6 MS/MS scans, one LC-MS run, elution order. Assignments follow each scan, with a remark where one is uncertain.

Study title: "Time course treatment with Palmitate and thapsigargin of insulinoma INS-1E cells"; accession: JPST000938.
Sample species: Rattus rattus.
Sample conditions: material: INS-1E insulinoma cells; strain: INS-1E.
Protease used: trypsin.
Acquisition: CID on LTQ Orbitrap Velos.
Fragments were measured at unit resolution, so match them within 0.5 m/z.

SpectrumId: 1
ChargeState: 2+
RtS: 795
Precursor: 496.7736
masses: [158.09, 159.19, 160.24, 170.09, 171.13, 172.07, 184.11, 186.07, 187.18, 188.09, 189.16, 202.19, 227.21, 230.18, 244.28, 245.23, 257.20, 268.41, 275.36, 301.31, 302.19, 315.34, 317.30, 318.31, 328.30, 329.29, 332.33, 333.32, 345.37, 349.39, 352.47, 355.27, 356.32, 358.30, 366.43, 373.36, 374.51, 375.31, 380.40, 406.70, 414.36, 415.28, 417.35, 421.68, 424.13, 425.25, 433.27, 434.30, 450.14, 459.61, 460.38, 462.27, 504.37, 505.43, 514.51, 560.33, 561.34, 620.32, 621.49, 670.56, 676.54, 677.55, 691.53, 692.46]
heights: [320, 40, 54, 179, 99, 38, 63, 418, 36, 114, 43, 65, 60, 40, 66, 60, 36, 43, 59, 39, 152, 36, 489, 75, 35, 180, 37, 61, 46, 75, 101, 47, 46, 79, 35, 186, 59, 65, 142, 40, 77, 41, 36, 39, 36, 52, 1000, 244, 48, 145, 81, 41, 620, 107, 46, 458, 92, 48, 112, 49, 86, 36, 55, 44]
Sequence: no confident match

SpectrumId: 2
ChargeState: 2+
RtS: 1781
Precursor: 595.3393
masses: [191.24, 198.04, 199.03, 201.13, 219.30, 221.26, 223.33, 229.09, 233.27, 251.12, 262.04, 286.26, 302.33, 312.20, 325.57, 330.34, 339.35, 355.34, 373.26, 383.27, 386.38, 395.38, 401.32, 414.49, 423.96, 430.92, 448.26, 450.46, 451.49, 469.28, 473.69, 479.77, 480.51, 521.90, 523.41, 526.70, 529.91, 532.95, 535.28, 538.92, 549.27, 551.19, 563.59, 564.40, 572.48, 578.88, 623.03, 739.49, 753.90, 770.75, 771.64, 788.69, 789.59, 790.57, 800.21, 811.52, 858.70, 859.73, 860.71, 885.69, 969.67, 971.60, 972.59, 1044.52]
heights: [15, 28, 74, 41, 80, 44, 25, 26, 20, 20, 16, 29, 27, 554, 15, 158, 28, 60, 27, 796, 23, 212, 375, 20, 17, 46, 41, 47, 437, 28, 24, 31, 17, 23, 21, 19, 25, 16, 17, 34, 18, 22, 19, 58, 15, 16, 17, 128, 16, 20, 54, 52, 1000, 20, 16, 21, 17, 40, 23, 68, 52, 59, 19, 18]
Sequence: [Acetyl]-ADTAPQLK[iTRAQ8plex] - 0.99
Assignments: 789.59 is y4, 383.27 is b4-H2O, 312.20 is b3-H2O, 451.49 is y1, 401.32 is b4, 395.38 is y4++, 330.34 is b3, 739.49 is b7, 564.40 is y2, 771.64 is y4-H2O, 430.92 is y5++, 201.13 is a2, 538.92 is y7++, 302.33 is a3, 373.26 is a4, 229.09 is b2, 790.57 is y4 13C

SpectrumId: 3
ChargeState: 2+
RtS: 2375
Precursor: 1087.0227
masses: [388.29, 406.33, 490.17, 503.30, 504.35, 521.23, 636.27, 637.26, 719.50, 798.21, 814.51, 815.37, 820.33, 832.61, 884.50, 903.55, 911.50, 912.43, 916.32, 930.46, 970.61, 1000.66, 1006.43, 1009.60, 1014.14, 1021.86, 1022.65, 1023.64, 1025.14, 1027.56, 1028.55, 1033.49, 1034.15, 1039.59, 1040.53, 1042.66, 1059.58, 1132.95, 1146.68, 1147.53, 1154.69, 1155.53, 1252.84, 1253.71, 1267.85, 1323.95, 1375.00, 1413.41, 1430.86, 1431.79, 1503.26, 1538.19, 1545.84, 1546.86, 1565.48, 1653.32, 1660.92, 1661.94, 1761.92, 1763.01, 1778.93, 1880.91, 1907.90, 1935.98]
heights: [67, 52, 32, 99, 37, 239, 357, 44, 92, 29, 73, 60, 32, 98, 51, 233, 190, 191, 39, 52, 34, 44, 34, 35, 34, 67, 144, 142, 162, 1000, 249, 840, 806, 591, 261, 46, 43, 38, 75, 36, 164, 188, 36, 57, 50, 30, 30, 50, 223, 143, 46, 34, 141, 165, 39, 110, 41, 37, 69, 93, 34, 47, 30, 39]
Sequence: unassigned

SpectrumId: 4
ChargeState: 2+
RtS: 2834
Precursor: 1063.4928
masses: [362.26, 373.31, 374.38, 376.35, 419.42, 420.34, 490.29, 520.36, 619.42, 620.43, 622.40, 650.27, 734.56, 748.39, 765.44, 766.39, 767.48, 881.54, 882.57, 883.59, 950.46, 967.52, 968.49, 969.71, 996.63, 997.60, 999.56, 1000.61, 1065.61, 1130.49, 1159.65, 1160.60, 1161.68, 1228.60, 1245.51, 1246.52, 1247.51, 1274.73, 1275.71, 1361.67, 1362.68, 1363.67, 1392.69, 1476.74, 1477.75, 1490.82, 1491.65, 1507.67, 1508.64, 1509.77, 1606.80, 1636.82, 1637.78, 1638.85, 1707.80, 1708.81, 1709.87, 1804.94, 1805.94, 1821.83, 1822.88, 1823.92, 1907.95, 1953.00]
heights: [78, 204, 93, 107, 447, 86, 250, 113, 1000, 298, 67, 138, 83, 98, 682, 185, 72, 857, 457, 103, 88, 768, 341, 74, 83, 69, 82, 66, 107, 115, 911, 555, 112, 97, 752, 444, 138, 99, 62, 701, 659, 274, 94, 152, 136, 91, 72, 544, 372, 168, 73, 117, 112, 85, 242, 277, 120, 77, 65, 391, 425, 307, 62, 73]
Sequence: [iTRAQ8plex]-NAC[Carbamidomethyl]DSDYDFDVFVVR - 0.99
Assignments: 619.42 is y5, 1159.65 is y9, 881.54 is y7, 967.52 is b6, 1245.51 is b8, 1361.67 is y11, 765.44 is b4, 1362.68 is y11 13C, 1160.60 is y9 13C, 1507.67 is b10, 882.57 is y7 13C, 419.42 is b1, 1246.52 is b8 13C, 1508.64 is b10 13C, 968.49 is b6 13C, 620.43 is y5 13C, 1708.81 is y14 13C, 490.29 is b2, 1707.80 is y14, 373.31 is y3, 766.39 is b4 13C, 1476.74 is y12, 650.27 is b3, 1477.75 is y12 13C, 1636.82 is y13, 1130.49 is b7, 520.36 is y4, 1637.78 is y13 13C, 1274.73 is y10, 748.39 is b4-NH3, 1228.60 is b8-NH3, 1392.69 is b9, 950.46 is b6-NH3, 420.34 is b1 13C, 996.63 is y8, 734.56 is y6, 1606.80 is b11, 622.40 is a3, 1275.71 is y10 13C

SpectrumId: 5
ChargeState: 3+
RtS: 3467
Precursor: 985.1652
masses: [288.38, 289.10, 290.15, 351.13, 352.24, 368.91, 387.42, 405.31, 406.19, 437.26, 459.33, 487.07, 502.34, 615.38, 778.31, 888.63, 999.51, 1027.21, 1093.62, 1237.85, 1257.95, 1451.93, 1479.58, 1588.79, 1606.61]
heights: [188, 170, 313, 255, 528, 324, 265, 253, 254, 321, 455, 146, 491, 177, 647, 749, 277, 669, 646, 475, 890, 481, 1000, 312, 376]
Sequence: [iTRAQ8plex]-ALSC[Carbamidomethyl]QEVTEEEVLDASC[Carbamidomethyl]LLDVLR - 0.85
Assignments: 888.63 is y7, 502.34 is y4, 1451.93 is b10, 368.91 is b4++, 387.42 is y3, 288.38 is y2, 615.38 is y5, 289.10 is b3++

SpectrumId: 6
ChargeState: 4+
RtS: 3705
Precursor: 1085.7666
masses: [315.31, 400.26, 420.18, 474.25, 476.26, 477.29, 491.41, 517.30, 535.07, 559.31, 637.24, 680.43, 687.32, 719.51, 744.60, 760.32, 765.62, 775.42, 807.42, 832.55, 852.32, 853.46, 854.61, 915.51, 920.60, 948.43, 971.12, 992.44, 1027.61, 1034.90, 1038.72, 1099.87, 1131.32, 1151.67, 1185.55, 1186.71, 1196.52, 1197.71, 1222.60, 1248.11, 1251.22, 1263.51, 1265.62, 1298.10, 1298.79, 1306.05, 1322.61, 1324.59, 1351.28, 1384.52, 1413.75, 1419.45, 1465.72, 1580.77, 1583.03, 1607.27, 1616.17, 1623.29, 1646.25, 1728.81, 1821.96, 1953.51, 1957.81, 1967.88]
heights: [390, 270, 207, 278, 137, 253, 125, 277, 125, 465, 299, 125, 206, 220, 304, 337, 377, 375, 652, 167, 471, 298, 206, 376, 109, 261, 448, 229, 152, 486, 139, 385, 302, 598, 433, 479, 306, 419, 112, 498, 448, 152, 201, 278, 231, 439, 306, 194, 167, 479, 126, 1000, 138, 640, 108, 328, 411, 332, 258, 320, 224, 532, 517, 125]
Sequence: [iTRAQ8plex]-DC[Carbamidomethyl]AGVILYTAEC[Carbamidomethyl]ATQVALDGIQC[Carbamidomethyl]LGGNGYINDFPM[Oxidation]GR - 0.90
Assignments: 807.42 is b5, 1957.81 is b15, 852.32 is y7, 1185.55 is y10, 1728.81 is b13, 1196.52 is b8, 853.46 is y7 13C, 517.30 is b7++, 948.43 is y8-NH3, 420.18 is b1, 1263.51 is b21++, 476.26 is y4, 1413.75 is y13, 1967.88 is y18-NH3, 920.60 is b6